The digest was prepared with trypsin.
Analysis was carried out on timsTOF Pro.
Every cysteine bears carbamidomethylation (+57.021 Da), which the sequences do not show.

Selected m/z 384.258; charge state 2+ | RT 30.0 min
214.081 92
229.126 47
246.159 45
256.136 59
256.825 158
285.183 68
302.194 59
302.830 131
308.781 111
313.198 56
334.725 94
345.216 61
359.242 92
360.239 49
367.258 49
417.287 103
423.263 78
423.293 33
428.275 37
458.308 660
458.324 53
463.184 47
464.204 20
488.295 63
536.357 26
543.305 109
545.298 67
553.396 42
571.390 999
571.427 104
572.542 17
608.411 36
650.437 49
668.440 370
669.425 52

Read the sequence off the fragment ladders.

Charge 2+ and m/z 384.258 put the neutral mass of the precursor at 766.501 Da.

y ladder from the C-terminus, baseline water + proton = 19.018:
y2 246.159: +227.141 = possibly A + R, or L/I + N, or Q + V
y3 359.242: +113.083 = L/I
y4 458.308: +99.066 = V
y5 571.390: +113.082 = L/I
y6 668.440: +97.050 = P
Subtracting the last y ion from MH+: 99.07 = V

The steps fix VPLVL<227.141>, where a mass stands for residues that they leave open. Each L may be isoleucine.

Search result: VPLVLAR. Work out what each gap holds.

The gap of 227.141 is AR, calculated 227.138.
Whole peptide: calculated 766.507 Da, measured 766.501.

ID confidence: very high
Interpreted peaks:
- 246.159: y2
- 359.242: y3
- 458.308: y4
- 571.390: y5
- 668.440: y6
- 334.725: y6^2+
- 229.126: y2-17
- 423.293: int. PLVL